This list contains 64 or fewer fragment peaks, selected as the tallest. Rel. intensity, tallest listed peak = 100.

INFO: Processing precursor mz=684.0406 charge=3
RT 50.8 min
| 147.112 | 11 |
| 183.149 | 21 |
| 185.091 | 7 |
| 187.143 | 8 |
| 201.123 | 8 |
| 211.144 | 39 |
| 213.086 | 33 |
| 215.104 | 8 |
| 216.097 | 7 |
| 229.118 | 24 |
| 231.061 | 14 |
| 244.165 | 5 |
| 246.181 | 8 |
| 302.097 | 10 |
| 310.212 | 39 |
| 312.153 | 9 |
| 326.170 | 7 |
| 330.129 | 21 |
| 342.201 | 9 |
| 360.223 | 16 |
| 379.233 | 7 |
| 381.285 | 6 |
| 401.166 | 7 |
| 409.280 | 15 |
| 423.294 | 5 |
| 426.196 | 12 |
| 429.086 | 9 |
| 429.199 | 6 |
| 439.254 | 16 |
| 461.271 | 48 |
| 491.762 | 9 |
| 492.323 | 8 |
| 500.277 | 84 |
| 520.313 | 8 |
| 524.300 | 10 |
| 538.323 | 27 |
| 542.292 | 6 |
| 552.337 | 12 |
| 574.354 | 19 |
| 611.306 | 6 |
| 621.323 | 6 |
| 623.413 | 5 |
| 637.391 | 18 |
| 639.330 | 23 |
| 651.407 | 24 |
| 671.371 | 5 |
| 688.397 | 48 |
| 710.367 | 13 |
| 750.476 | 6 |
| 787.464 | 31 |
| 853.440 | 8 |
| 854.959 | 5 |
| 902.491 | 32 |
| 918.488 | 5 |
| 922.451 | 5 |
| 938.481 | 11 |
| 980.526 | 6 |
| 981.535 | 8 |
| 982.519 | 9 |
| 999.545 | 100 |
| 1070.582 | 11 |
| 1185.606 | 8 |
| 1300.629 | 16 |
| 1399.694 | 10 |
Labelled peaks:
147.11 → y1
246.18 → y2
360.22 → y3
461.27 → y4
574.35 → y5
688.40 → y6
787.46 → y7
902.49 → y8
999.55 → y9
500.28 → y9 2+
1070.58 → y10
1185.61 → y11
1300.63 → y12
1399.69 → y13
854.96 → y16 2+
229.12 → b2
342.20 → b3
439.25 → b4
552.34 → b5
651.41 → b6
750.48 → b7
980.53 → b9
671.37 → y6-NH3
981.54 → y9-H2O
982.52 → y9-NH3
491.76 → y9-NH3 2+
201.12 → a2
623.41 → a6
183.15 → internal IP-CO
185.09 → internal PD-CO
211.14 → internal IP
213.09 → internal PD
215.10 → internal VD
216.10 → internal TN
231.06 → internal DD
302.10 → internal DDA
310.21 → internal PLV
312.15 → internal PDV
326.17 → internal DIP
330.13 → internal VDD
401.17 → internal VDDA
409.28 → internal PLVV
423.29 → internal IPLV
426.20 → internal PDVN
429.20 → internal VVDD
639.33 → internal PLVVDD
Putative peptide: LDIPLVVDDAPDVNITNVK
Assignment confidence: firm, 99%
Chemical formula: C91H152N22O31; Calculated mass: 2049.0994 Da; Intensity explained: 84%; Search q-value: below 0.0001; Species: Nezara viridula

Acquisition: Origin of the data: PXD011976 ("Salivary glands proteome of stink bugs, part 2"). The sample was taken from Nezara viridula. Experimental condition: material: salivary glands; sex and stage: mature female; extract: soluble protein extract, trypsin digest. Protease: trypsin. Instrument: Q Exactive Plus.